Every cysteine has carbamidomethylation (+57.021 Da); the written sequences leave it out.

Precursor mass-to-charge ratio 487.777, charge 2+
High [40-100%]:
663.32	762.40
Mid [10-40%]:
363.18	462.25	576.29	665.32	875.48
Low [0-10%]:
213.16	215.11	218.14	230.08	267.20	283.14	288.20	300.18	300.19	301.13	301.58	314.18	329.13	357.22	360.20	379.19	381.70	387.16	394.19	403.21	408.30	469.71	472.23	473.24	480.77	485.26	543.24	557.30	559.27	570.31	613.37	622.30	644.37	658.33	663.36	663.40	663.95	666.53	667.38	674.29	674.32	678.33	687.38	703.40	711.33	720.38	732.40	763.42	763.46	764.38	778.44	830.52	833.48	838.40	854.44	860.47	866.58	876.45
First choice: VLVSNVMGR 0.99
PTMs: none | Calculated monoisotopic mass: 973.5379 Da | Share of listed intensity explained: 60% | Cleavages seen: 6 of 8 | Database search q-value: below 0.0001 | Taxon: Brucella abortus | Order not fixed by the main ion series: M7-R9
Ions assigned: 363.18 [y(3)]; 462.25 [y(4)]; 576.29 [y(5)]; 663.32 [y(6)]; 762.40 [y(7)]; 381.70 [y(7)^2+]; 875.48 [y(8)]; 213.16 [b(2)]; 215.11 [y(2)-NH3]; 559.27 [y(5)-NH3]; 300.19 [internal LVS]

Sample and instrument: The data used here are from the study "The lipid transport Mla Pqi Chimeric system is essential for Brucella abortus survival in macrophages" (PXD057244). Sample origin: Brucella abortus. Conditions of this sample: material: cell lysate; extract: Strep-tag affinity pull-down of MpcA (MagStrep XT beads). Protein digestion was performed with trypsin. These spectra were measured on timsTOF Pro.